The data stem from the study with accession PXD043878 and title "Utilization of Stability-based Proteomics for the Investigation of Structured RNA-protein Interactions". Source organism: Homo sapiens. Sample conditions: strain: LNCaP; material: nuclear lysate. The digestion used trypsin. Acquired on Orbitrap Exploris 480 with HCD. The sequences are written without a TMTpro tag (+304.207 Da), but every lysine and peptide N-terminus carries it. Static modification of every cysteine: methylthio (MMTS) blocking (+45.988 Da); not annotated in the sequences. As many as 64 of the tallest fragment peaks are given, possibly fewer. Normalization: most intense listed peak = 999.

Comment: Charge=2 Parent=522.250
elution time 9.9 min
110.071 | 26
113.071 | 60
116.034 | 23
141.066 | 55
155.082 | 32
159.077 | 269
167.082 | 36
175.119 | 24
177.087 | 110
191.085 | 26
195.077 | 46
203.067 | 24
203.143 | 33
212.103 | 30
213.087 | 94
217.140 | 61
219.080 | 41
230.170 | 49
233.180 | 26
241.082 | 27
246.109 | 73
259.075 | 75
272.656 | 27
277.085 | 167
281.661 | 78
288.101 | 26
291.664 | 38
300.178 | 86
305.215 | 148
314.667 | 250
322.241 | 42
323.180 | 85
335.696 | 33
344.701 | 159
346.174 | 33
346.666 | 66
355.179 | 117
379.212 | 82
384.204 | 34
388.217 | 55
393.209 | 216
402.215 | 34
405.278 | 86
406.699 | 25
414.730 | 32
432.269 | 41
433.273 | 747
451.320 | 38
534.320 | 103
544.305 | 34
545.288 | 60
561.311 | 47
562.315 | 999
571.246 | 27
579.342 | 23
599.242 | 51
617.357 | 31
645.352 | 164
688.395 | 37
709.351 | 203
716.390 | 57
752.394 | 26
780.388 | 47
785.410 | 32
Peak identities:
* 159.077 = y2-H2O+
* 177.087 = y2+
* 191.085 = int. M(+15.99)A-CO
* 219.080 = int. M(+15.99)A
* 246.109 = y3-H2O+
* 259.075 = int. EM(+15.99)-H2O
* 277.085 = int. EM(+15.99)
* 305.215 = cleaved tag
* 405.278 = a1+
* 433.273 = b1+
* 534.320 = a2+
* 544.305 = b2-H2O+
* 545.288 = b2-NH3+
* 562.315 = b2+
* 645.352 = b3-CH4SO+
* 709.351 = b3+
* 716.390 = b4-CH4SO+
* 752.394 = a4+
* 780.388 = b4+
Peptide candidates:
1) QEM(+15.99)ASAS (98%)
PTMs: oxidation on M3
Theoretical neutral mass: 1042.4926 Da
Intensity explained: 58%
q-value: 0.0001
Peptide ends: one end was not made by the enzyme
Residues the ladder does not order: A6-S7